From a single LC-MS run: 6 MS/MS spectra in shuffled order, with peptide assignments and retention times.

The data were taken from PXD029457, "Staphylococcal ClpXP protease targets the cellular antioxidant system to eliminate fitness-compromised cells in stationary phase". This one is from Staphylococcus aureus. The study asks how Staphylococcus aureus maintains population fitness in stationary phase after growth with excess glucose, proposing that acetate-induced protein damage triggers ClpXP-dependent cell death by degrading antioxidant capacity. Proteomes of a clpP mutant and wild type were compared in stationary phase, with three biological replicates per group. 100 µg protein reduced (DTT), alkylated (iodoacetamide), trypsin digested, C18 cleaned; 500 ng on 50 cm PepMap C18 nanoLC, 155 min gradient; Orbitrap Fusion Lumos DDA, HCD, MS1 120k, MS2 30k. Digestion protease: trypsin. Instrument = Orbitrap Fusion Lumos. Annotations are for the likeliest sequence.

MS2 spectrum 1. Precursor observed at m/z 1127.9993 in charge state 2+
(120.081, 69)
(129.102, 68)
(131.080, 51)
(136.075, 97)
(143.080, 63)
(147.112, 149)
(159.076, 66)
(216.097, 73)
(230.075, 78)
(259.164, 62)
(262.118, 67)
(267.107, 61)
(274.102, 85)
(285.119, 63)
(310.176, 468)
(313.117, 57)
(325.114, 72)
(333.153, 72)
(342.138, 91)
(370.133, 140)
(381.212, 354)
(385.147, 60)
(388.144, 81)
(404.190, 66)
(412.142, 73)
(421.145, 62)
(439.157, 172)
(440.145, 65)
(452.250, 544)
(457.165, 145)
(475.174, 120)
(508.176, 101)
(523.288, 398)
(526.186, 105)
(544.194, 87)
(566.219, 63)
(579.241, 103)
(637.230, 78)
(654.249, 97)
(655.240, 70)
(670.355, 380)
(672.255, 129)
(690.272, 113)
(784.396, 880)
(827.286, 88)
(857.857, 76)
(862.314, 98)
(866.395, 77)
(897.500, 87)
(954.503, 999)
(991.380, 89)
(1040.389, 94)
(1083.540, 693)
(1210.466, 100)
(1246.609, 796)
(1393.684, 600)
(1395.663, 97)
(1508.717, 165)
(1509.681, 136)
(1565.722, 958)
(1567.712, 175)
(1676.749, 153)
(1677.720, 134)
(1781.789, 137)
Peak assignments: 120.08 imm(F) | 129.10 y1-H2O | 131.08 a2 | 136.08 imm(Y) | 143.08 int. AA | 147.11 y1 | 159.08 b2 | 216.10 int. SQ | 230.08 int. GDG | 262.12 int. NF | 274.10 b3 | 310.18 y2 | 313.12 b4-H2O | 333.15 int. NFA | 370.13 b5-H2O | 381.21 y3 | 388.14 b5 | 404.19 int. NFAA | 452.25 y4 | 457.17 b6-H2O | 475.17 b6 | 523.29 y5 | 544.19 b7-H2O | 670.36 y6 | 672.26 b8-H2O | 690.27 b8 | 784.40 y7 | 862.31 b10 | 954.50 y9 | 991.38 b11-H2O | 1083.54 y10 | 1246.61 y11 | 1393.68 y12 | 1508.72 y13 | 1565.72 y14 | 1676.75 y15-NH3
Rank 1: TGDGGSSQGDFYEGINFAAAYK, 99%
RT (min): 93.0

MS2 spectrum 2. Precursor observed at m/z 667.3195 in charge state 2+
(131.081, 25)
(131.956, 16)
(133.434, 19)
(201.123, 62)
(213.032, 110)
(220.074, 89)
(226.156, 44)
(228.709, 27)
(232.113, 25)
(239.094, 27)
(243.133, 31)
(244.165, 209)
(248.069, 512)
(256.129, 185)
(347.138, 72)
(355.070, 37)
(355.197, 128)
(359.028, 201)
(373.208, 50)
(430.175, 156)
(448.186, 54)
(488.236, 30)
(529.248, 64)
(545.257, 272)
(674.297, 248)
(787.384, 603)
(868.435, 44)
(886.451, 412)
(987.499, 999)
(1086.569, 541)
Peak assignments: 201.12 int. VT | 220.07 a2 | 226.16 y2-H2O | 243.13 int. LE | 244.17 y2 | 248.07 b2 | 347.14 b3 | 355.20 y3-H2O | 373.21 y3 | 430.18 b4-H2O | 448.19 b4 | 488.24 y4 | 529.25 b5-H2O | 545.26 y5 | 674.30 y6 | 787.38 y7 | 868.44 y8-H2O | 886.45 y8 | 987.50 y9 | 1086.57 y10
Rank 1: SC[+57.0215]VTVLEGDEPK, 99%
RT (min): 27.9

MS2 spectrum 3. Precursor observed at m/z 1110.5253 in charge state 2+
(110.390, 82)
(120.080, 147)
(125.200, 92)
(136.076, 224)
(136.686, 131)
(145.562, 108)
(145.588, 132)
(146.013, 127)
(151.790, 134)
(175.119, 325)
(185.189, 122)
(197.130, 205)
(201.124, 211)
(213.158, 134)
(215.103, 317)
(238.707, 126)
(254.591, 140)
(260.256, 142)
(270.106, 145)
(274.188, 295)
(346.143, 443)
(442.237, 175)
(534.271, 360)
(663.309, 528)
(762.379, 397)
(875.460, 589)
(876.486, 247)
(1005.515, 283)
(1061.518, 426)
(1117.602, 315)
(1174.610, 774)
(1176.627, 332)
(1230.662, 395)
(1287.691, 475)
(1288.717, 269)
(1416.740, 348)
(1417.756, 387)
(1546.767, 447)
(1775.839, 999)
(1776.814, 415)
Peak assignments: 175.12 y1 | 213.16 int. LV | 215.10 b2 | 274.19 y2 | 346.14 b3 | 534.27 y4 | 663.31 y5 | 762.38 y6 | 875.46 y7 | 1061.52 y8 | 1174.61 y9 | 1287.69 y10 | 1416.74 y11 | 1775.84 y14
Rank 1: VDMVDDEELLE[+57.0215]LVEMEVR, 90%
RT (min): 132.0

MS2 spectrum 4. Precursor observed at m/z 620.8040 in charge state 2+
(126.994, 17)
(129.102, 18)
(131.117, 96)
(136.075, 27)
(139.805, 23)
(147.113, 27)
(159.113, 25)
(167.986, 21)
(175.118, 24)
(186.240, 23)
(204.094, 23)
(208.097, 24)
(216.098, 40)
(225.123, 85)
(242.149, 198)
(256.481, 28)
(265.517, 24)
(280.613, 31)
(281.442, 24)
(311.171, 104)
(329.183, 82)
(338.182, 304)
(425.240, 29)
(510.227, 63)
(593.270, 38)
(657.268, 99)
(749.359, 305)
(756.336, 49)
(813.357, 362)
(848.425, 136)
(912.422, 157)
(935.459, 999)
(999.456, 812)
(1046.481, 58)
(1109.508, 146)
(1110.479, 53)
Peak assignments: 136.08 imm(Y) | 175.12 y1 | 216.10 int. QS | 225.12 b2-NH3 | 242.15 b2 | 311.17 b3-H2O | 329.18 b3 | 338.18 y2 | 510.23 y4 | 593.27 y5-CH4SO | 657.27 y5 | 749.36 y7-CH4SO | 756.34 y6 | 813.36 y7 | 848.43 y8-CH4SO | 912.42 y8 | 935.46 y9-CH4SO | 999.46 y9 | 1109.51 y10-H2O | 1110.48 y10-NH3
Rank 1: IQSVGVM[+15.9949]GDYR, 99%
RT (min): 23.9

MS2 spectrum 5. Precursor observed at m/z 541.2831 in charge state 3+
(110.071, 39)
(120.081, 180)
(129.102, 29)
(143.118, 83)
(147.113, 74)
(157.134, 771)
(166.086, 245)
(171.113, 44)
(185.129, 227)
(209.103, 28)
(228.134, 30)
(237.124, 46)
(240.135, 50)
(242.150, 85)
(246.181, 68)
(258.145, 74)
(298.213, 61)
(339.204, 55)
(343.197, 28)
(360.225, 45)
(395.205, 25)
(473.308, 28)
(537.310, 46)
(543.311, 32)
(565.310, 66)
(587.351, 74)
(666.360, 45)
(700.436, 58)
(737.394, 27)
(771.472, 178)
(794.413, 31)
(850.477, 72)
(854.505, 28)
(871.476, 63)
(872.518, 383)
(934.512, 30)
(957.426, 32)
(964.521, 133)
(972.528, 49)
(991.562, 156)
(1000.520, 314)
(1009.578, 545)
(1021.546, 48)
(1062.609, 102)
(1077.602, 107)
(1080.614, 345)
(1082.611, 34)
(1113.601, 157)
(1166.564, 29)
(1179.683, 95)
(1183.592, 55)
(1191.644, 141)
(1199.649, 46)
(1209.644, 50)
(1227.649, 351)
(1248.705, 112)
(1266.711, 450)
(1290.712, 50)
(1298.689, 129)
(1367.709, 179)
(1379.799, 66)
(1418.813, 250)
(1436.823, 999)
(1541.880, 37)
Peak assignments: 110.07 imm(H) | 120.08 imm(F) | 157.13 a2 | 166.09 y1 | 185.13 b2 | 237.12 y2 | 298.21 b3 | 871.48 b8 | 972.53 a9 | 1000.52 b9 | 1113.60 b10 | 1199.65 a11 | 1209.64 b11-H2O | 1227.65 b11 | 1298.69 b12 | 1367.71 b13-H2O
Rank 1: ALILHADHELNASAF, 99%
RT (min): 56.9

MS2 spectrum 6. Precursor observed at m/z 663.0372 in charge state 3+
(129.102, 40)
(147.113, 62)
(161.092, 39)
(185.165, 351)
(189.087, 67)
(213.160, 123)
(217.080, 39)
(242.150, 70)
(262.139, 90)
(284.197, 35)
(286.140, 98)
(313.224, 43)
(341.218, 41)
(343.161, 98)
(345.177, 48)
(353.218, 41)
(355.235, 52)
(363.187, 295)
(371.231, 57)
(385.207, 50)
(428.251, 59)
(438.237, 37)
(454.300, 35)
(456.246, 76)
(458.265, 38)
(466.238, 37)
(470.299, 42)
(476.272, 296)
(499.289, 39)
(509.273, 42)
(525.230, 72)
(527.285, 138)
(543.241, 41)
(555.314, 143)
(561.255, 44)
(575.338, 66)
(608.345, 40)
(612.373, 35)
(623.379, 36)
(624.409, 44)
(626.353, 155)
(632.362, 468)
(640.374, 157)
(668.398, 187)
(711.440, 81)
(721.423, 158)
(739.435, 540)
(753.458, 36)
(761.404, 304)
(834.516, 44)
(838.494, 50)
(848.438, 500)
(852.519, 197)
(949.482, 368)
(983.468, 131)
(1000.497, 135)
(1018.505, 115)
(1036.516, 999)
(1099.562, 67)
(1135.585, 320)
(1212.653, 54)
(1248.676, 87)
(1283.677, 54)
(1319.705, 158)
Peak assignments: 129.10 y1-H2O | 147.11 y1 | 161.09 int. ST-CO | 185.17 a2 | 189.09 int. ST | 213.16 b2 | 217.08 int. SE | 242.15 int. GIA | 262.14 y2 | 284.20 int. LGI | 286.14 int. LN[+0.9840]G | 341.22 int. GLGI | 343.16 int. N[+0.9840]GLG | 345.18 y3-H2O | 355.24 int. LGIA | 363.19 y3 | 371.23 int. ALVS | 385.21 b4 | 458.27 y4-H2O | 466.24 y9-H2O++ | 476.27 y4 | 555.31 b6 | 575.34 y5 | 632.36 y6 | 668.40 b7 | 711.44 a8 | 721.42 b8-H2O | 739.44 b8 | 761.40 y7 | 834.52 b9-H2O | 848.44 y8 | 852.52 b9 | 949.48 y9 | 1018.51 y10-H2O | 1036.52 y10 | 1135.59 y11 | 1248.68 y12 | 1319.71 y13
Rank 1: VLN[+0.9840]GLGIALVSTSEGVITDK, 95%
RT (min): 121.4